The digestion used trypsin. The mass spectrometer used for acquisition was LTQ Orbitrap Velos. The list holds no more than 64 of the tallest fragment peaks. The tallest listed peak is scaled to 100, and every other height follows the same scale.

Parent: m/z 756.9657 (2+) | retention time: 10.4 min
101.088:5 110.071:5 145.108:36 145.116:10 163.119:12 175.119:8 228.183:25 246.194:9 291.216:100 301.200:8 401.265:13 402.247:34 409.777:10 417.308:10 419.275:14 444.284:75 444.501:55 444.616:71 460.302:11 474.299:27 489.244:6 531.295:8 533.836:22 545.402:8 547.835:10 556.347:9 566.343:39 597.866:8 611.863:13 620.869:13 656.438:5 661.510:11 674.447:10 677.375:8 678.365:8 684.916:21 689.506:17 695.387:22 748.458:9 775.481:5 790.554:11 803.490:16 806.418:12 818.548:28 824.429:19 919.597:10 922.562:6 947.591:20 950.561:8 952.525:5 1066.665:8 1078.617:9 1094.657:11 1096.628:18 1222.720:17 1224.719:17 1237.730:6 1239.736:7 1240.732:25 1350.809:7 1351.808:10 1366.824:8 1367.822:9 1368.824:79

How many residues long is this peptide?
7 residues in total.

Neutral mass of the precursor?
That works out to 1511.917 Da: (m/z − 1.00728) × 2.

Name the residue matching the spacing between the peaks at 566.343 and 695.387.
The residue mass of glutamate (E) is 129.043, which matches the gap of 129.044.

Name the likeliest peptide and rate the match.
(itraq4)-K(itraq4)K(itraq4)EEFQK(itraq4), 0.99

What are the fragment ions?
291.216: y1 | 401.265: y2-H2O | 402.247: y2-NH3 | 417.308: b1 | 419.275: y2 | 474.299: b4 2+ | 531.295: int. K(itraq4)EE | 547.835: b5 2+ | 566.343: y3 | 611.863: b6 2+ | 661.510: a2 | 677.375: y4-H2O | 678.365: y4-NH3 | 689.506: b2 | 695.387: y4 | 748.458: prec-NH3 2+ | 790.554: a3 | 806.418: y5-H2O | 818.548: b3 | 824.429: y5 | 919.597: a4 | 947.591: b4 | 1066.665: a5 | 1078.617: y6-H2O | 1094.657: b5 | 1096.628: y6 | 1222.720: b6

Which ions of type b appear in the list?
b1, b2, b3, b4, b5 and b6.